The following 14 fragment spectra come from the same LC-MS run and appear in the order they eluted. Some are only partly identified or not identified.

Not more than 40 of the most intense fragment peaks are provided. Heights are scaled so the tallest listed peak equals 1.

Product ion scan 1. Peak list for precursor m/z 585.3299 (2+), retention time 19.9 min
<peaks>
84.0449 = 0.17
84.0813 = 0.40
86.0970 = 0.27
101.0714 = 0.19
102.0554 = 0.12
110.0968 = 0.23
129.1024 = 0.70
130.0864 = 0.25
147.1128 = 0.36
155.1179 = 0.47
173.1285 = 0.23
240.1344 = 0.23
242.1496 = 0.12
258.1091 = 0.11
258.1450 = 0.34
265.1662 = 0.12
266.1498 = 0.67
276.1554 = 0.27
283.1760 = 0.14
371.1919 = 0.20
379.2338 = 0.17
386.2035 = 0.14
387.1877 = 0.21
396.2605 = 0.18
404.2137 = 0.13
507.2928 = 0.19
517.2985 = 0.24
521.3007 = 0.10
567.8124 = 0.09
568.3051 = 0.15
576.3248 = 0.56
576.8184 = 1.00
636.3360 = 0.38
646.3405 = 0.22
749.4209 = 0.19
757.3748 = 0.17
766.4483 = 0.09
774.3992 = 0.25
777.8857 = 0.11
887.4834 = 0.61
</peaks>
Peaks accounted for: 147.1128 y1, 276.1554 y2, 404.2137 y3, 517.2985 y4, 646.3405 y5, 774.3992 y6, 887.4834 y7, 283.1760 b2, 396.2605 b3, 766.4483 b6, 129.1024 y1-H2O, 130.0864 y1-NH3, 258.1450 y2-H2O, 386.2035 y3-H2O, 387.1877 y3-NH3, 757.3748 y6-NH3, 265.1662 b2-H2O, 266.1498 b2-NH3, 379.2338 b3-NH3, 507.2928 b4-NH3, 636.3360 b5-NH3, 749.4209 b6-NH3, 576.3248 p-H2O(2+), 576.8184 p-NH3(2+), 242.1496 internal LQ, 258.1091 internal QE, 371.1919 internal LQE, 84.0449 immonium E-H2O, 84.0813 immonium K-NH3, 86.0970 immonium L/I, 101.0714 immonium Q, 102.0554 immonium E
Peptide call: [Delta:H(2)C(2)]-QKLQELQEK
Estimated probability: 0.55
Could also be: anything else, probability 0.45
Neutral mass: 1168.645 Da

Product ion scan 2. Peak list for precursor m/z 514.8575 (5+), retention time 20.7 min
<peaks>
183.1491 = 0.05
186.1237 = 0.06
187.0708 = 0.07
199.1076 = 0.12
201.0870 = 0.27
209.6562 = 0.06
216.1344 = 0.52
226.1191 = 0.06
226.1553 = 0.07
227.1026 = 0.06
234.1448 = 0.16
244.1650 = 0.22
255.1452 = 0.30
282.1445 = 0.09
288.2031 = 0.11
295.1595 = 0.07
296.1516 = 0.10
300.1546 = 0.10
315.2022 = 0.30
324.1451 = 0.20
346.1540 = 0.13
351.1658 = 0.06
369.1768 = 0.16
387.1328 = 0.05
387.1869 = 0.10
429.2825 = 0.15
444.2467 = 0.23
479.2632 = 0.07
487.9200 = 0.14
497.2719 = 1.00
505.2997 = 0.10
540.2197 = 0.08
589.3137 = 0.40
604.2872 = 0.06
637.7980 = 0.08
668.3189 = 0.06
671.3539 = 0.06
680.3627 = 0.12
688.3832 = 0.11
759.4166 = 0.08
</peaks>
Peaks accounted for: 244.1650 y2, 429.2825 y4, 589.3137 y5, 295.1595 y5(2+), 688.3832 y6, 759.4166 y7, 637.7980 y11(2+), 324.1451 b2, 540.2197 b4, 668.3189 b5, 604.2872 b15(3+), 226.1553 y2-H2O, 671.3539 y6-NH3, 296.1516 a2, 282.1445 internal EAV-H2O, 300.1546 internal EAV, 346.1540 internal C[Carbamidomethyl]GK, 387.1328 internal PEC[Carbamidomethyl], 387.1869 internal VTGE, 444.2467 internal TN[Deamidated]KV
Peptide call: HWTN[Deamidated]KVTGEKLPEC[Carbamidomethyl]EAVC[Carbamidomethyl]GKPK isolated at M+1
Estimated probability: 0.90
Monoisotopic mass: 2568.2465 Da
Share of listed intensity explained: 39%
Neutral mass: 2569.251 Da (M+1 peak)

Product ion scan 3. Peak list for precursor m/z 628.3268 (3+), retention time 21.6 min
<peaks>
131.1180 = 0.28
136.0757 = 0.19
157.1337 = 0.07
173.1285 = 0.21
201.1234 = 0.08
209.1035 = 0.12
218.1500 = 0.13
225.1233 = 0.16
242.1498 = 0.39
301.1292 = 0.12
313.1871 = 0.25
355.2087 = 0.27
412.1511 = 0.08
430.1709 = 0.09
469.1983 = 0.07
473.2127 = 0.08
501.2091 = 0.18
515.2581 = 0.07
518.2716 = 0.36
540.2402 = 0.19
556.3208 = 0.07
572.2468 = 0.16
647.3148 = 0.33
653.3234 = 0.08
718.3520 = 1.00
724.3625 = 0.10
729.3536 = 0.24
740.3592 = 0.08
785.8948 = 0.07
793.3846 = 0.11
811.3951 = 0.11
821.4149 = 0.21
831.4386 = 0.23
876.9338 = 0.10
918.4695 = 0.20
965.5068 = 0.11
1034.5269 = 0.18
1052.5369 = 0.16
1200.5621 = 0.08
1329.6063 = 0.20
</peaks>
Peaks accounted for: 218.1500 y2, 355.2087 y3, 518.2716 y4, 647.3148 y5, 718.3520 y6, 831.4386 y7, 918.4695 y8, 1200.5621 y12, 1329.6063 y13, 729.3536 y14(2+), 785.8948 y15(2+), 821.4149 y16(2+), 242.1498 b2, 313.1871 b3, 965.5068 b10, 1052.5369 b11, 201.1234 y2-NH3, 515.2581 y10-NH3(2+), 876.9338 y17-NH3(2+), 225.1233 b2-NH3, 1034.5269 b11-H2O, 209.1035 internal HA, 301.1292 internal YH, 430.1709 internal EYH, 501.2091 internal AEYH, 136.0757 immonium Y
Peptide call: LQALKED[Dehydrated]GGASLAEYHAK
Estimated probability: 0.80
Could also be: anything else, probability 0.20
Neutral mass: 1881.959 Da

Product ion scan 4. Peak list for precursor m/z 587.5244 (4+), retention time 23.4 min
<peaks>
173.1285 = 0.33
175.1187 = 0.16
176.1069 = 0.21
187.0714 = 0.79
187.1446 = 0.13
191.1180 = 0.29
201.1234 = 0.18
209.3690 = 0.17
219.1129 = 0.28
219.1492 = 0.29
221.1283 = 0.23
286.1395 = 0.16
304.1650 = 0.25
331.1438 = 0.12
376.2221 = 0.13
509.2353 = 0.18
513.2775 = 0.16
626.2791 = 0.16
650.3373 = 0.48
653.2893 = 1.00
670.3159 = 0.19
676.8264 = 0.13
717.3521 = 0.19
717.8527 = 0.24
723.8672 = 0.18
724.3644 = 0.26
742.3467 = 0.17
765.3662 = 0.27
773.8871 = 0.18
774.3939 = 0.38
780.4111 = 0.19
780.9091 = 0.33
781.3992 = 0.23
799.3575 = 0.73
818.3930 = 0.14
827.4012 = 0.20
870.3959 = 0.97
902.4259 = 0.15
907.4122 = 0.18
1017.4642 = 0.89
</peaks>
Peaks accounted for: 376.2221 y3, 513.2775 y4, 650.3373 y5, 765.3662 y6, 902.4259 y7, 676.8264 y11(2+), 742.3467 y12(2+), 827.4012 y14(2+), 907.4122 y15(2+), 187.0714 b2, 286.1395 b3, 818.3930 y14-H2O(2+), 331.1438 internal C[Carbamidomethyl]AV
Peptide call: GEVFTC[Carbamidomethyl]AVMHEALHN[Deamidated]HHTQK
Estimated probability: 0.98
Monoisotopic mass: 2346.0634 Da
Share of listed intensity explained: 26%
Neutral mass: 2346.068 Da

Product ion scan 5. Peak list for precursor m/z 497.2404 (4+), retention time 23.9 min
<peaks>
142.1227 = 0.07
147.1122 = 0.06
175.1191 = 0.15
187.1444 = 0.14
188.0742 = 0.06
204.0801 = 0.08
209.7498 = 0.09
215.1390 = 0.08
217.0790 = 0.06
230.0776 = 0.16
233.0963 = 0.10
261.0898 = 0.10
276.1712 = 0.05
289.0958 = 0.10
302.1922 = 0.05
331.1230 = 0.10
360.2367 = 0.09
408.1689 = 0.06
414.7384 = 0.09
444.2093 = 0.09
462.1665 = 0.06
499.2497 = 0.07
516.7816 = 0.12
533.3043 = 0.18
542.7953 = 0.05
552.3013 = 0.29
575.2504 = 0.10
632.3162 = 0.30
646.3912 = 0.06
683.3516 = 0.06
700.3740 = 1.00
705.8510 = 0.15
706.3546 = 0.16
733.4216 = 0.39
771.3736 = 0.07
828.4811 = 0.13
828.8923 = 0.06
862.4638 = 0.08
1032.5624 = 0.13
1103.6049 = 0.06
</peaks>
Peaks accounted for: 175.1191 y1, 360.2367 y3, 700.3740 y6, 414.7384 y7(2+), 1032.5624 y9, 516.7816 y9(2+), 1103.6049 y10, 552.3013 y10(2+), 632.3162 y11(2+), 705.8510 y12(2+), 771.3736 y13(2+), 215.1390 b2, 444.2093 b4, 575.2504 b5, 683.3516 y6-NH3, 187.1444 a2, 230.0776 internal DN, 276.1712 internal FK, 289.0958 internal C[Carbamidomethyl]AG, 331.1230 internal TDN, 462.1665 internal TDNM, 706.3546 y12(2+) 13C
Peptide call: ITDNMFC[Carbamidomethyl]AGFKPNEGKR isolated at M+1
Estimated probability: 0.99
Monoisotopic mass: 1983.9295 Da
Share of listed intensity explained: 67%
Protein match: Prothrombin (F2, A0A8M1GH29)
Neutral mass: 1984.932 Da (M+1 peak)

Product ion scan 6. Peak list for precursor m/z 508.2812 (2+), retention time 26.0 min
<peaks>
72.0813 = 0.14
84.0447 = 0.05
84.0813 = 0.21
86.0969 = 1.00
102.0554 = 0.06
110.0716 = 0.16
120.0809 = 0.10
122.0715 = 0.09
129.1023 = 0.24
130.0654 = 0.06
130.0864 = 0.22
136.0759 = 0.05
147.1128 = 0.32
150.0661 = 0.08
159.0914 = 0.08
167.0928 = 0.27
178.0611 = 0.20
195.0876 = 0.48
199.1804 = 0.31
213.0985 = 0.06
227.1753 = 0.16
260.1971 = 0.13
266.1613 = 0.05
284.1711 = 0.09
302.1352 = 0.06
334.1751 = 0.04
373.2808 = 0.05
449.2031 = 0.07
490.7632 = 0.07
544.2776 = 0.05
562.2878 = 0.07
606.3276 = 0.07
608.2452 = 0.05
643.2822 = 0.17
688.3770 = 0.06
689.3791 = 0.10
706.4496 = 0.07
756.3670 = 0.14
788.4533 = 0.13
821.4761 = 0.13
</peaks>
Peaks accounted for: 147.1128 y1, 260.1971 y2, 373.2808 y3, 706.4496 y6, 821.4761 y7, 195.0876 b2, 643.2822 b6, 756.3670 b7, 129.1023 y1-H2O, 130.0864 y1-NH3, 167.0928 a2, 199.1804 internal LI-CO, 227.1753 internal LI, 302.1352 internal N[Deamidated]SV, 334.1751 internal SVF, 449.2031 internal N[Deamidated]SVF, 72.0813 immonium V, 84.0813 immonium K-NH3, 86.0969 immonium L/I, 110.0716 immonium H, 120.0809 immonium F
Peptide call: GHN[Deamidated]SVFLIK
Estimated probability: 0.99
Monoisotopic mass: 1014.5498 Da
Share of listed intensity explained: 75%
Neutral mass: 1014.548 Da

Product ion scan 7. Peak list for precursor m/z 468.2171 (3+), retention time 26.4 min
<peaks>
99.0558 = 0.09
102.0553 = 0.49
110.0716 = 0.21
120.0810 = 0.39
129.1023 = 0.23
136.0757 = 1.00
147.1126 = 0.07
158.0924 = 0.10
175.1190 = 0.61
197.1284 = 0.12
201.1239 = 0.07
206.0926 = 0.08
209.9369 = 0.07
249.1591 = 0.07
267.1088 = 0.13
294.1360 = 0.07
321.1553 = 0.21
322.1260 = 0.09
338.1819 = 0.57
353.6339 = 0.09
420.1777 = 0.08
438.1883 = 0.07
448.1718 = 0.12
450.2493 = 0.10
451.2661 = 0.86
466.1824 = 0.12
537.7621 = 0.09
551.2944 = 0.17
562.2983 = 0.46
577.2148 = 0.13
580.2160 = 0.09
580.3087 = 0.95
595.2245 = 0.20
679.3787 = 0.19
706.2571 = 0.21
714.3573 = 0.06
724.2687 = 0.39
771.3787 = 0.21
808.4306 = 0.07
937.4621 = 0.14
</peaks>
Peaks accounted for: 175.1190 y1, 338.1819 y2, 451.2661 y3, 580.3087 y4, 679.3787 y5, 937.4621 y7, 537.7621 y8(2+), 466.1824 b3, 595.2245 b4, 724.2687 b5, 158.0924 y1-NH3, 321.1553 y2-NH3, 562.2983 y4-H2O, 448.1718 b3-H2O, 577.2148 b4-H2O, 706.2571 b5-H2O, 353.6339 b5-H2O(2+), 438.1883 a3, 267.1088 internal HE, 102.0553 immonium E, 110.0716 immonium H, 136.0757 immonium Y
Peptide call: [Formyl]-NWHEEVELYR
Estimated probability: 0.90
Monoisotopic mass: 1401.6313 Da
Share of listed intensity explained: 78%
Protein match: Apolipoprotein A-I (APOA1, A0A452S0P0)
Neutral mass: 1401.629 Da

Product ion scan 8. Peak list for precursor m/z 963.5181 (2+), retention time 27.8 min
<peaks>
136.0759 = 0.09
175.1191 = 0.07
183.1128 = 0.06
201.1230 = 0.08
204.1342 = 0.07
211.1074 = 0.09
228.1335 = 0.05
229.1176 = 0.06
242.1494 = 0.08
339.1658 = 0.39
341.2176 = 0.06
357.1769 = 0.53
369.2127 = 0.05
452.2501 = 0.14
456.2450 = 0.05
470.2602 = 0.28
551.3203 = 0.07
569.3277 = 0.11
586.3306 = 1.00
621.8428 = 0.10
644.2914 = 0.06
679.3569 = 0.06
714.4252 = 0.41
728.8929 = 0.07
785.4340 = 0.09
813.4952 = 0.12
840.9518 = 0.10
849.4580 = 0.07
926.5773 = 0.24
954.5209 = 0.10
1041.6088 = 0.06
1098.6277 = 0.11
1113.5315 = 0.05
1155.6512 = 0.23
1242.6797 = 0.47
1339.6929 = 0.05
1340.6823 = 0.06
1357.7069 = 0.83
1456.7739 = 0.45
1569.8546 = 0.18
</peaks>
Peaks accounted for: 175.1191 y1, 586.3306 y6, 714.4252 y7, 813.4952 y8, 926.5773 y9, 1041.6088 y10, 1098.6277 y11, 1155.6512 y12, 1242.6797 y13, 621.8428 y13(2+), 1357.7069 y14, 679.3569 y14(2+), 1456.7739 y15, 728.8929 y15(2+), 1569.8546 y16, 785.4340 y16(2+), 849.4580 y17(2+), 229.1176 b2, 357.1769 b3, 470.2602 b4, 569.3277 b5, 1113.5315 b11, 1339.6929 y14-H2O, 840.9518 y17-NH3(2+), 211.1074 b2-H2O, 339.1658 b3-H2O, 452.2501 b4-H2O, 551.3203 b5-H2O, 201.1230 a2, 954.5209 p-H2O(2+), 228.1335 internal VQ, 242.1494 internal QL, 341.2176 internal VQL, 456.2450 internal QLVD
Peptide call: EVQLVDSGGDLVKPGGSLR
Estimated probability: 0.75
Could also be: anything else, probability 0.25
Neutral mass: 1925.022 Da

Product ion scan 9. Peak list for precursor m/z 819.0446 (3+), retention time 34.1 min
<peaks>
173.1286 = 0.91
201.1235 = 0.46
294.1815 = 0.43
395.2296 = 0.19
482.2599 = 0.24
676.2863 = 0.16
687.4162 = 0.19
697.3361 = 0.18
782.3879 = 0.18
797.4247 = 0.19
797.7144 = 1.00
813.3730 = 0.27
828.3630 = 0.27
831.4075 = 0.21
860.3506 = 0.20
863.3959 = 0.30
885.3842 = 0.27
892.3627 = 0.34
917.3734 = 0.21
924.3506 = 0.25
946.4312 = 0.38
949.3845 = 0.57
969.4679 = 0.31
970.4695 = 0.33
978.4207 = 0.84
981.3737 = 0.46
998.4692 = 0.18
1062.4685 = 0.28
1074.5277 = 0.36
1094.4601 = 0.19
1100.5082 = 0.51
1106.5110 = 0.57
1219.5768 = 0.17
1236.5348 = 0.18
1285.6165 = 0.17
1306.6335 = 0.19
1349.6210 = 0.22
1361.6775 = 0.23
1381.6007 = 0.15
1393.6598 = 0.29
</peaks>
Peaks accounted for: 294.1815 y2, 395.2296 y3, 482.2599 y4, 863.3959 y6, 978.4207 y7, 1106.5110 y8, 1306.6335 y10, 1393.6598 y11, 697.3361 y11(2+), 782.3879 y13(2+), 676.2863 b5, 892.3627 b7, 949.3845 b8, 1062.4685 b9, 1236.5348 b11, 1349.6210 b12, 828.3630 b7-CH4SO, 885.3842 b8-CH4SO, 998.4692 b9-CH4SO, 1285.6165 b12-CH4SO, 797.7144 p-CH4SO(3+), 813.3730 p-NH3(3+), 173.1286 internal IS-CO, 201.1235 internal IS
Peptide call: ARDWM[Oxidation]TDGISSLKDYW[Dioxidation]STFK
Estimated probability: 0.70
Could also be: ARDW[Oxidation]MTDGISSLKDYW[Dioxidation]STFK, probability 0.15; anything else, probability 0.15
Same sequence; the site is what is uncertain.
Protein match: Apolipoprotein C-III (APOC3, A0A452S109)
Neutral mass: 2454.112 Da

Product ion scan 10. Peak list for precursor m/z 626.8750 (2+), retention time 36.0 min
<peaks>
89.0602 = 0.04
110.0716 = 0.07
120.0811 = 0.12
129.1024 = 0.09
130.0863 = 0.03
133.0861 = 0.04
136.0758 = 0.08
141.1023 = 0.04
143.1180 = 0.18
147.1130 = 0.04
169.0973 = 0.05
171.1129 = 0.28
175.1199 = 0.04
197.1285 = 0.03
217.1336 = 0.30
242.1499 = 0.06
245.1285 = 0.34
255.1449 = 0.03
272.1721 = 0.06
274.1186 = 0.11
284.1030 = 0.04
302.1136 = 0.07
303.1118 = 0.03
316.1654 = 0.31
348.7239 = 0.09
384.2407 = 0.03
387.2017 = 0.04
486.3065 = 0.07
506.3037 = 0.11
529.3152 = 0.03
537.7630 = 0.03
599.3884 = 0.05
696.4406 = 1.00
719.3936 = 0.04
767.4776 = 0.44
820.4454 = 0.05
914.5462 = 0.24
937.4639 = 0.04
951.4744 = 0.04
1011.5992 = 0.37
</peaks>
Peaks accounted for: -
Peptide call: unidentified
Neutral mass: 1251.735 Da

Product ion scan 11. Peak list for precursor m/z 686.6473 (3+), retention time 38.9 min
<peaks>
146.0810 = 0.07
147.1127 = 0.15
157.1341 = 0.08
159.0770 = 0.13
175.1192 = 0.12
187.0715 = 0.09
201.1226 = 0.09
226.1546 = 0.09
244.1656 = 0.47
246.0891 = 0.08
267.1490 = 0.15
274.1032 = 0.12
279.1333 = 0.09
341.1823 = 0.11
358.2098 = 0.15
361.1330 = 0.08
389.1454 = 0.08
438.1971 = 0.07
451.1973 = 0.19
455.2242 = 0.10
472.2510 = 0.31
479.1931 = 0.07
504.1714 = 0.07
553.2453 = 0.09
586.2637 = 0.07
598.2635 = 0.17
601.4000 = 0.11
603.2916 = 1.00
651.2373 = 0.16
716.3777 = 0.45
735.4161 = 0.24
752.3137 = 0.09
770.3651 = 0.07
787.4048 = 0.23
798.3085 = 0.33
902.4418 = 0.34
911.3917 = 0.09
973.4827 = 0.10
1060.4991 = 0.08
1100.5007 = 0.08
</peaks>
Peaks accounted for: 147.1127 y1, 244.1656 y2, 358.2098 y3, 472.2510 y4, 603.2916 y5, 716.3777 y6, 787.4048 y7, 902.4418 y8, 973.4827 y9, 1060.4991 y10, 798.3085 b7, 911.3917 b8, 226.1546 y2-H2O, 341.1823 y3-NH3, 455.2242 y4-NH3, 586.2637 y5-NH3, 479.1931 b4-H2O, 267.1490 a2, 159.0770 internal SA, 187.0715 internal AD, 201.1226 internal LS, 246.0891 internal MN, 274.1032 internal SAD, 361.1330 internal SSAD, 389.1454 internal SFGD[Dehydrated]
Peptide call: FFDSFGD[Dehydrated]LSSADAIMNNPK
Estimated probability: 0.30
Could also be: FFD[Dehydrated]SFGDLSSADAIMNNPK, probability 0.30; FFDS[Dehydrated]FGDLSSADAIMNNPK, probability 0.25; anything else, probability 0.15
Same sequence; the site is what is uncertain.
Neutral mass: 2056.920 Da

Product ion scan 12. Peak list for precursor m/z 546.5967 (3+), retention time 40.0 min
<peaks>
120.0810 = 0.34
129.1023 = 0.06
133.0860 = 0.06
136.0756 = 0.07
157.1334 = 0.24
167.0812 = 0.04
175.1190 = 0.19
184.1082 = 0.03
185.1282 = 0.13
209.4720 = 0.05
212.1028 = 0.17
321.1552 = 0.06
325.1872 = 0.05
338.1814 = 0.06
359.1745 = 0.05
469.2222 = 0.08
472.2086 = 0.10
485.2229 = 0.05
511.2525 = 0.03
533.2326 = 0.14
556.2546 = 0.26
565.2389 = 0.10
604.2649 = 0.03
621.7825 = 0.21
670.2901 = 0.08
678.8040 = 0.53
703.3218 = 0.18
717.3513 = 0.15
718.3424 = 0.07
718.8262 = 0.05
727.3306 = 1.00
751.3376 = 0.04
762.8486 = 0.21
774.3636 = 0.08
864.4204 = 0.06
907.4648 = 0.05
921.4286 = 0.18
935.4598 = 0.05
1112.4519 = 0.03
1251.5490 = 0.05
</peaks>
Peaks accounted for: 175.1190 y1, 338.1814 y2, 469.2222 y3, 556.2546 y4, 703.3218 y5, 774.3636 y6, 921.4286 y7, 565.2389 y9(2+), 621.7825 y10(2+), 678.8040 y11(2+), 727.3306 y12(2+), 485.2229 y12(3+), 762.8486 y13(2+), 185.1282 b2, 717.3513 b7, 864.4204 b8, 935.4598 b9, 321.1552 y2-NH3, 1112.4519 y9-NH3, 670.2901 y11-NH3(2+), 157.1334 a2, 907.4648 a9, 184.1082 internal PN-CO, 212.1028 internal PN, 325.1872 internal PNL, 533.2326 internal PNLAD[Cation:Na], 120.0810 immonium F, 136.0756 immonium Y
Peptide call: IAPNLADFAFSMYR + a sodium ion in place of a proton (+21.982 Da) (site open)
Estimated probability: 0.90
Neutral mass: 1636.768 Da

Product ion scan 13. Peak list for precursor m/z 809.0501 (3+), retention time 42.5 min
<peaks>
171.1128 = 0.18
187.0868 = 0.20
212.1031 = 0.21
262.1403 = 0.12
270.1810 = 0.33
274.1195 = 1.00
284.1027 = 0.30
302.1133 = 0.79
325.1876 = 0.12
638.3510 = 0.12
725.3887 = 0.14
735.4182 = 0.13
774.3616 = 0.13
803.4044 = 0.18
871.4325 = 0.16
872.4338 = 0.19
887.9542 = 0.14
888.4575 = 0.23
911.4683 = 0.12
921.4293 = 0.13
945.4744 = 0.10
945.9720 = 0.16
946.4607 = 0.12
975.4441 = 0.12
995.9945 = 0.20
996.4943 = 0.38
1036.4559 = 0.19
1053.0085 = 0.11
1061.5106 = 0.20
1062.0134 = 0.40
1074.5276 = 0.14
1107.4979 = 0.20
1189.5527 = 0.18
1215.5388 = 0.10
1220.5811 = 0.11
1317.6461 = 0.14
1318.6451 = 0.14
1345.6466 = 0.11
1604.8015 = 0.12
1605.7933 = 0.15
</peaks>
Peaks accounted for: 262.1403 y2, 638.3510 y5, 725.3887 y6, 911.4683 y7, 1074.5276 y8, 1189.5527 y9, 1317.6461 y10, 1604.8015 y13, 887.9542 y15(2+), 945.4744 y16(2+), 995.9945 y17(2+), 1061.5106 y18(2+), 302.1133 b2, 1053.0085 y18-NH3(2+), 284.1027 b2-H2O, 274.1195 a2, 171.1128 internal GI, 888.4575 y15(2+) 13C, 945.9720 y16(2+) 13C, 996.4943 y17(2+) 13C, 1062.0134 y18(2+) 13C, 1318.6451 y10 13C, 1605.7933 y13 13C
Peptide call: DWMTDGISSLKDYWSTFKDK isolated at M+2
Estimated probability: 0.99
Monoisotopic mass: 2422.1151 Da
Share of listed intensity explained: 67%
Protein match: Apolipoprotein C-III (APOC3, A0A452S109)
Neutral mass: 2424.128 Da (M+2 peak)

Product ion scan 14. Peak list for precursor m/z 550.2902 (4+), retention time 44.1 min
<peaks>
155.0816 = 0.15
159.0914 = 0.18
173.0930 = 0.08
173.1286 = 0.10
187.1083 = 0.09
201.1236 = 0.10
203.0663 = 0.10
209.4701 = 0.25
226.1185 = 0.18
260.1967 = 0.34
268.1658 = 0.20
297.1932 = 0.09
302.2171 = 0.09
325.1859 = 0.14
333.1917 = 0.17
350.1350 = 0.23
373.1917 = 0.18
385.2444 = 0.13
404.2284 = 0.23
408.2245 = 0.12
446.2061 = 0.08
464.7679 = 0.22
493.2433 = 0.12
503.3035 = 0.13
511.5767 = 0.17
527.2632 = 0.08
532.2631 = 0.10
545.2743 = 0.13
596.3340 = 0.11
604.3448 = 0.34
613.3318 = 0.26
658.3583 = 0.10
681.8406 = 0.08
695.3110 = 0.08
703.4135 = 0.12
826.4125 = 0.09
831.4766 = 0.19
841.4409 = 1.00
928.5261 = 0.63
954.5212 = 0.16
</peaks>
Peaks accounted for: 333.1917 y2, 404.2284 y3, 604.3448 y5, 703.4135 y6, 831.4766 y8, 928.5261 y9, 464.7679 y9(2+), 173.0930 b2, 385.2444 b4, 545.2743 b5, 658.3583 b6, 155.0816 b2-H2O, 268.1658 b3-H2O, 527.2632 b5-H2O, 173.1286 internal VT-CO, 187.1083 internal VS, 201.1236 internal VT, 203.0663 internal SD, 226.1185 internal PGA, 325.1859 internal PGAV, 350.1350 internal SDF, 373.1917 internal LVC[Carbamidomethyl], 159.0914 immonium W
Peptide call: ATLVC[Carbamidomethyl]LVSDFYPGAVTVAWK isolated at M+1
Estimated probability: 0.99
Monoisotopic mass: 2196.1289 Da
Share of listed intensity explained: 55%
Neutral mass: 2197.132 Da (M+1 peak)

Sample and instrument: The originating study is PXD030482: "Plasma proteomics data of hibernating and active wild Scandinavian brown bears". The sample is from Ursus arctos arctos. EDTA plasma denatured with deoxycholate, reduced, alkylated, 50K MWCO filtration, permeate trypsin digested, StageTip desalted; nanoLC (C18, 60 min gradient) Q Exactive HF, data-dependent top-20 HCD, positive mode. The sample: material: blood plasma (EDTA); extract: 50K MWCO filter permeate. The peptides come from proteins digested with trypsin. Fragment spectra were generated by HCD and measured on Q Exactive HF.